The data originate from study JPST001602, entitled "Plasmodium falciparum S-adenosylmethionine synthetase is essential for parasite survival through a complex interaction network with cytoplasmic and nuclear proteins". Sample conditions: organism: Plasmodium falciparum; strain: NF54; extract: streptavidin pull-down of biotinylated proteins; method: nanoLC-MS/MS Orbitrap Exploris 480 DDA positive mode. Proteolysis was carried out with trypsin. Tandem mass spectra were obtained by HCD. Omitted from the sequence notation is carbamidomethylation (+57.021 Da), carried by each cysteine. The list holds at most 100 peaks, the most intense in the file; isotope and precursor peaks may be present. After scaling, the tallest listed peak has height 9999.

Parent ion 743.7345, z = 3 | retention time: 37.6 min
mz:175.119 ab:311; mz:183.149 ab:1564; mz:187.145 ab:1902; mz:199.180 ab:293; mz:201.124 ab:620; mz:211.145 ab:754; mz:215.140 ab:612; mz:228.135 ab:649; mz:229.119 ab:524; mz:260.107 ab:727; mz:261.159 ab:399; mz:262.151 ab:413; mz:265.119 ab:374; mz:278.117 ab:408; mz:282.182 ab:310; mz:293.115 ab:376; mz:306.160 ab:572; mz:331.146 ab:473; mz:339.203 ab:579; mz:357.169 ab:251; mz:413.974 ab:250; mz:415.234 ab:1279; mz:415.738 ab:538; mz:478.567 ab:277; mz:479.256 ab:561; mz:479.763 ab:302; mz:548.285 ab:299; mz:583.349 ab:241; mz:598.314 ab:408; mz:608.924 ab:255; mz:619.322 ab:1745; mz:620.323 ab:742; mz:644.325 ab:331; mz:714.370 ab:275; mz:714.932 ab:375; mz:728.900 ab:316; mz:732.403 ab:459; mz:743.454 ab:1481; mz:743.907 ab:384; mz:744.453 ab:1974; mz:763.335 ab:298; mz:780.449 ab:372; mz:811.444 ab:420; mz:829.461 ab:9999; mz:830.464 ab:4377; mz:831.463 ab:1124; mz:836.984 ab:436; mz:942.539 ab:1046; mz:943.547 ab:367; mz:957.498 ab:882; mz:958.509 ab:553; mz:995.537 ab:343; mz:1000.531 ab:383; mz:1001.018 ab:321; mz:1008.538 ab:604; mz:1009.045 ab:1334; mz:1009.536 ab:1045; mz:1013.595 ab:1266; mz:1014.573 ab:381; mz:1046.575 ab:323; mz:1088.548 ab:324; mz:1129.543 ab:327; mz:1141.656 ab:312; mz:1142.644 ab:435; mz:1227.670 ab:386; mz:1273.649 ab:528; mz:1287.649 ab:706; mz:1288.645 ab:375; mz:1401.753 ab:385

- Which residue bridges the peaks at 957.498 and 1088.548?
  The residue matching the gap of 131.050 is methionine (M), residue mass 131.040.

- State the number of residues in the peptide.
  Residue count: 19.

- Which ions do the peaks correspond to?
  y1 175.119 | y2 306.160 | y4 548.285 | y5 619.322 | y6 732.403 | y8 942.539 | y9 1013.595 | y10 1141.656 | b2 293.115 | b7 829.461 | b7²⁺ 415.234 | b8 957.498 | b8²⁺ 479.256 | b9 1088.548 | b11 1287.649 | b11²⁺ 644.325 | b7-H2O 811.444 | a2 265.119 | int PI-CO 183.149 | int PI 211.145 | int QM 260.107 | int AIP 282.182 | int MQA 331.146 | int PIQ 339.203 | b7²⁺ 13C 415.738 | y5 13C 620.323 | b7 13C 830.464 | b7 13C2 831.463 | y8 13C 943.547 | b8 13C 958.509 | b11 13C 1288.645

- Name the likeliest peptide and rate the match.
  YEKPTPIQMQAIPIALEMR 99%

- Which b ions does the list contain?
  b2, b7, b8, b9 and b11.

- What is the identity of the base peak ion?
  The ion observed at m/z 829.461 is b7. It represents the first 7 residues (YEKPTPI), charge 1+.